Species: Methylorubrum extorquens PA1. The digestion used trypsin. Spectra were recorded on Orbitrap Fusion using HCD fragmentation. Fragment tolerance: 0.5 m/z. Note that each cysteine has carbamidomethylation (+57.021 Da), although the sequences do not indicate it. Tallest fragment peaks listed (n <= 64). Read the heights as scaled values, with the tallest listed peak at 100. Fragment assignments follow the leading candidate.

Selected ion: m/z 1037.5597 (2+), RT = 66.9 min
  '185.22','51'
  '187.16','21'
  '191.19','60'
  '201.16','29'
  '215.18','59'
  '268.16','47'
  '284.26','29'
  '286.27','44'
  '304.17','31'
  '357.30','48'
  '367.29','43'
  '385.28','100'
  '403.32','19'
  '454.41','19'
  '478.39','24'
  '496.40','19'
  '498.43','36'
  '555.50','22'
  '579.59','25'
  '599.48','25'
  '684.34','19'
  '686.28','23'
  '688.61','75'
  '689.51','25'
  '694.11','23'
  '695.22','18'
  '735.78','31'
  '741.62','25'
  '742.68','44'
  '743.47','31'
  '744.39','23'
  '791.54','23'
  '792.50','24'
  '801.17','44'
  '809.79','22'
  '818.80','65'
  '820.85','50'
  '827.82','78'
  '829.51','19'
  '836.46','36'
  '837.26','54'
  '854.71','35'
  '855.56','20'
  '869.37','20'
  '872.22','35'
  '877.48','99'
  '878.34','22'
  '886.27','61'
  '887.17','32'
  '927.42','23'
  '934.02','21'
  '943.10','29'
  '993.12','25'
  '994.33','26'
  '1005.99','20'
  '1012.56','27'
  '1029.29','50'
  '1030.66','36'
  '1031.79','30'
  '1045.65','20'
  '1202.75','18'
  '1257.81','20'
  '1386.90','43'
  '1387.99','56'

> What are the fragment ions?
  185.22 b2
  191.19 y2
  284.26 b3
  304.17 y3
  367.29 b4-18
  385.28 b4
  403.32 y4
  454.41 b5-18
  555.50 b6-18
  688.61 y7
  689.51 y7 iso1
  694.11 b14(2+)
  742.68 b15(2+) or y15-18(2+)
  886.27 b18(2+)
  993.12 b20(2+)
  1012.56 b11-18
  1030.66 b11
  1257.81 b13
  1386.90 b14

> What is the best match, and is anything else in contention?
IAVTSTM(ox)GPGVKVEPSTVLTA, probability 90%; IAVTSTMGP(ox)GVKVEPSTVLTA, probability 10%

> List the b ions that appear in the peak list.
b2, b3, b4, b11, b13, b14, b18 and b20.

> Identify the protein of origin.
Large ribosomal subunit protein uL1 (rplA, A9W8M1), residues 212 to 232.

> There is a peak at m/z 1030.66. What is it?
Peak m/z 1030.66 -> b11: the first 11 residues (IAVTSTMGPGV), charge 1+.